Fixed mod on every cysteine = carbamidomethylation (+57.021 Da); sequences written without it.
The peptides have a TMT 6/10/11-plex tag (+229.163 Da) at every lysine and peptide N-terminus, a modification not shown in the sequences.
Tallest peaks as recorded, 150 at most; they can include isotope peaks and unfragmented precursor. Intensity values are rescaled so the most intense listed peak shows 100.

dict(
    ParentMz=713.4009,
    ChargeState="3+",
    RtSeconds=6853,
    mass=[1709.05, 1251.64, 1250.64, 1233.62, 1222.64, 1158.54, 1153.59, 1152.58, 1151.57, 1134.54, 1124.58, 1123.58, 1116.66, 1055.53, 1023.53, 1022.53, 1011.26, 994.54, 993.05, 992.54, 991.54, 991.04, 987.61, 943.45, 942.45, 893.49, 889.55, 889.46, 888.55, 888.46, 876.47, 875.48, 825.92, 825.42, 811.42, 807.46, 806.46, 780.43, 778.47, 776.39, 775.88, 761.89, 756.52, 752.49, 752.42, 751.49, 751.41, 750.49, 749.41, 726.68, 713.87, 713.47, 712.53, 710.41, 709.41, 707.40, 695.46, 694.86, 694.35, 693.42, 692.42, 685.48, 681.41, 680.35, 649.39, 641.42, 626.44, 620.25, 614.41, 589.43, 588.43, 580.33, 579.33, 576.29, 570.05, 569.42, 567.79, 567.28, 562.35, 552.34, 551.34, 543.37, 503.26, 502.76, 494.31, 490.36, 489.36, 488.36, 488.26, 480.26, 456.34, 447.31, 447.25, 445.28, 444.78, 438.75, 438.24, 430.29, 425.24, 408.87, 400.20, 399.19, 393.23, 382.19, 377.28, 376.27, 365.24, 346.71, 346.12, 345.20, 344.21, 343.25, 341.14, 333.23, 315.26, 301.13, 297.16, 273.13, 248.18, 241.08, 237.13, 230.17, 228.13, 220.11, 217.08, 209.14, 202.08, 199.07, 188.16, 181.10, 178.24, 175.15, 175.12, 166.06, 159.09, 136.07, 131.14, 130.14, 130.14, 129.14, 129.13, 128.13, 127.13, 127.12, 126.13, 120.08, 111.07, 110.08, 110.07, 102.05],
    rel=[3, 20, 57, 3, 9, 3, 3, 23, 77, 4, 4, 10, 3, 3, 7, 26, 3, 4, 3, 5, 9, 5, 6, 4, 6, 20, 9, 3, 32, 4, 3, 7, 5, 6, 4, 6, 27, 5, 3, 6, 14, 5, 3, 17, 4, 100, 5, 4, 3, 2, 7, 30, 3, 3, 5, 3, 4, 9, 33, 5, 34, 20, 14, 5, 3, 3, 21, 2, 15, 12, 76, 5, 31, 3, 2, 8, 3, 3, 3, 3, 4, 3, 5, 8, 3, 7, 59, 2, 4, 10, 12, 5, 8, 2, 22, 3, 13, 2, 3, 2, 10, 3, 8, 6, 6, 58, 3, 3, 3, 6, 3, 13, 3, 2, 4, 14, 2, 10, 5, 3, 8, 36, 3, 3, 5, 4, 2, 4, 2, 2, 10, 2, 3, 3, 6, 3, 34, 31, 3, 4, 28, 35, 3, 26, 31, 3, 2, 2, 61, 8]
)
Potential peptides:
1. YSVLNSEEVHYVIK, firm
PTMs: only the fixed ones | Calculated monoisotopic mass: 2137.1825 Da | Precursor error: -0.8 ppm | Bonds covered: 13 of 13 | Source protein: Dihydroxyacetone phosphate acyltransferase (GNPAT, A0ABI7XL19) | Protein positions: 73-86 | Observed mass: 2137.181 Da | Stretches of unproven order: none
What each peak is: 102.05 immonium E | 110.07 immonium H | 111.07 immonium H iso1 | 126.13 reporter | 127.12 reporter | 127.13 reporter | 128.13 reporter | 129.13 reporter | 129.14 reporter | 130.14 reporter | 130.14 reporter | 131.14 reporter | 136.07 immonium Y | 199.07 int SE-H2O | 202.08 int NS | 209.14 int VH-CO | 217.08 int SE | 228.13 int LN | 230.17 whole tag | 237.13 int VH | 273.13 int HY-CO | 301.13 int HY | 346.12 int SEE | 365.24 a_1 | 376.27 y_1 | 377.28 y_1 iso1 | 393.23 b_1 | 400.20 int VHY | 444.78 y_5^2 | 445.28 y_5^2 iso1 | 480.26 b_2 | 489.36 y_2 | 490.36 y_2 iso1 | 494.31 y_6^2 | 551.34 a_3 | 552.34 a_3 iso1 | 579.33 b_3 | 580.33 b_3 iso1 | 588.43 y_3 | 589.43 y_3 iso1 | 692.42 b_4 | 693.42 b_4 iso1 | 694.35 b_10^2 | 694.86 b_10^2 iso1 | 707.40 parent-H2O^3 | 751.49 y_4 | 752.49 y_4 iso1 | 775.88 b_11^2 | 776.39 b_11^2 iso1 | 778.47 a_5 | 780.43 y_11^2 | 806.46 b_5 | 807.46 b_5 iso1 | 825.42 b_12^2 | 825.92 b_12^2 iso1 | 875.48 b_6-H2O | 888.55 y_5 | 889.55 y_5 iso1 | 893.49 b_6 | 987.61 y_6 | 994.54 a_7 | 1022.53 b_7 | 1023.53 b_7 iso1 | 1116.66 y_7 | 1123.58 a_8 | 1124.58 a_8 iso1 | 1134.54 b_8-NH3 | 1151.57 b_8 | 1152.58 b_8 iso1 | 1153.59 b_8 iso2 | 1222.64 a_9 | 1233.62 b_9-NH3 | 1250.64 b_9 | 1251.64 b_9 iso1

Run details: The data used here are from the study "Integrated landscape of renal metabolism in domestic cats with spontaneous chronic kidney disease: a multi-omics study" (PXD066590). Source species: Felis catus. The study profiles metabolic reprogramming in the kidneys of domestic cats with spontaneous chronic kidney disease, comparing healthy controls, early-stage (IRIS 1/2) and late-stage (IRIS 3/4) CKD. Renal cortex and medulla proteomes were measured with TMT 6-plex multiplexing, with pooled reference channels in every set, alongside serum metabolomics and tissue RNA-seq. Sample conditions: material: kidney cortex. Protein cleavage by trypsin. The instrument used was Orbitrap Fusion Lumos.